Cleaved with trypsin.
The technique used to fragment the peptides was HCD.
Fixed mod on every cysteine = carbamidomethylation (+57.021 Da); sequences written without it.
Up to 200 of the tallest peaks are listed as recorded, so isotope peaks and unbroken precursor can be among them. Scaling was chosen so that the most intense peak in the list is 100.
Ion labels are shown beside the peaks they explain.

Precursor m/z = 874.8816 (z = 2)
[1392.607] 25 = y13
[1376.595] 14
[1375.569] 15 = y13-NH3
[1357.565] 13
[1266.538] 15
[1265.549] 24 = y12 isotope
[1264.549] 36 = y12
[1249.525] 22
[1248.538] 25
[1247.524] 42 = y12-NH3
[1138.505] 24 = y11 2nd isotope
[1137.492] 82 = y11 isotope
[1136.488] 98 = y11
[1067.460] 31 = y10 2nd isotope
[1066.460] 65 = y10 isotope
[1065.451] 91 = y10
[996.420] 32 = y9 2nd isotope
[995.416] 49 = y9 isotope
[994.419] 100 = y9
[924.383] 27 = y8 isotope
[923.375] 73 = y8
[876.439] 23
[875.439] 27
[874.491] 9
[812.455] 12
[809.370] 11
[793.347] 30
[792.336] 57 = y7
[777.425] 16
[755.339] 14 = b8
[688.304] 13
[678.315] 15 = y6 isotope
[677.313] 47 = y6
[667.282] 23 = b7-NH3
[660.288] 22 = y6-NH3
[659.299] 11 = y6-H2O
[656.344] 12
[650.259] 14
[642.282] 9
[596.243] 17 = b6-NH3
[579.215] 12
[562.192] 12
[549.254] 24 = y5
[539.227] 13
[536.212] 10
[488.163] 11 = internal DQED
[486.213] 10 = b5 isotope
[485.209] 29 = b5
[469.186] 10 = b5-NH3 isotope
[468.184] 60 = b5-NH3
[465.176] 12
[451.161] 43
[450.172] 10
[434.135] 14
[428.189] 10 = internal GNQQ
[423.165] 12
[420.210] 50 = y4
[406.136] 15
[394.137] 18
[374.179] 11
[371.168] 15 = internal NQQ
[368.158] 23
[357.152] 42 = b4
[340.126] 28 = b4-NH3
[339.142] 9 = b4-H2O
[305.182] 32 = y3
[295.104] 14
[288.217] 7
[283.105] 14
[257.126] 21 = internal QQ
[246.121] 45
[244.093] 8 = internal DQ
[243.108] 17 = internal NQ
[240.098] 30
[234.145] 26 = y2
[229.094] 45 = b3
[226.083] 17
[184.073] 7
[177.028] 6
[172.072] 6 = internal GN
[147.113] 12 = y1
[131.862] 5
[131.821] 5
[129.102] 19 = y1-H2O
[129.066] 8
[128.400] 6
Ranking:
1) GGNQQQAAAMDQEDASK: 0.99
Mods: none
Formula: C67H109N23O30S
Precursor error: +3.1 ppm
Intensity explained: 70%
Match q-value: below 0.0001
Precursor neutral mass: 1747.749 Da